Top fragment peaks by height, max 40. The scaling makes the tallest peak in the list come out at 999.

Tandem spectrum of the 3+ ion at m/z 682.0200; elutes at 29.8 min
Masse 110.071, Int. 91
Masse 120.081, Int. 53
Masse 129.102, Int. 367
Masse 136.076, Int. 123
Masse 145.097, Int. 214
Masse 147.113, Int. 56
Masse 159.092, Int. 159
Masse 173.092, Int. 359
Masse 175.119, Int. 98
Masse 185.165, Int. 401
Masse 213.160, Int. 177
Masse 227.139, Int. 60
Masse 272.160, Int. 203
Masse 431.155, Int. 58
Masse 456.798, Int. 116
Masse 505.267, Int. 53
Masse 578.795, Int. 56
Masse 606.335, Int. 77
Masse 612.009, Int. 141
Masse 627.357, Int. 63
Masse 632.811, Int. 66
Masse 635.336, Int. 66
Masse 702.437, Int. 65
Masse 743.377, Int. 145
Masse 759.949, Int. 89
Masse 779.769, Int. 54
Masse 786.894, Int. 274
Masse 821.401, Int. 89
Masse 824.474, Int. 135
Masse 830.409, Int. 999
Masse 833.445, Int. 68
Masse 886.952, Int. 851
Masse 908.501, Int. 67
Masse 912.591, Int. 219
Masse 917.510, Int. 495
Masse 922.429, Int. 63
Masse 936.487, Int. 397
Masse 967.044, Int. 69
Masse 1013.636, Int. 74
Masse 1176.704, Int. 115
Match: TAVLSSSELFGRYQSATAR (confident, 99%)
Mods: none
Theoretical neutral mass: 2043.0385 Da
Precursor mass error: -0.2 ppm
Intensity explained: 62%
Bonds covered: 9 of 18
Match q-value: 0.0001
Protein: Transcription-repair-coupling factor (mfd, A0A6N2TLU5)
Protein positions: 381-399
Residues the ladder does not order: T1-A2, S7-E8, F10-Q14, S15-A18
Fragment annotation: 120.081: Imm-F, 136.076: Imm-Y, 145.097: a_2, 173.092: b_2, 175.119: y_1, 185.165: internal VL-CO, 213.160: internal VL, 272.160: b_3, 505.267: y_5, 578.795: y_10++, 635.336: y_11++, 743.377: y_13++, 786.894: y_14++, 821.401: y_15-H2O++, 830.409: y_15++, 886.952: y_16++, 936.487: y_17++

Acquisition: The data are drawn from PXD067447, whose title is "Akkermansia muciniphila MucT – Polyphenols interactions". Source species: Akkermansia muciniphila ATCC BAA-835. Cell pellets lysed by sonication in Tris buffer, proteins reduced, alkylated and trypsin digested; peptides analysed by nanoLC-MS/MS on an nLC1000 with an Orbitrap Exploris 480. Experimental condition: strain: MucT (ATCC BAA-835); material: cells; medium: basal medium; treatment: vehicle control; time: 21 h. Proteins were digested with trypsin. Spectra were recorded on Orbitrap Exploris 480 using HCD fragmentation.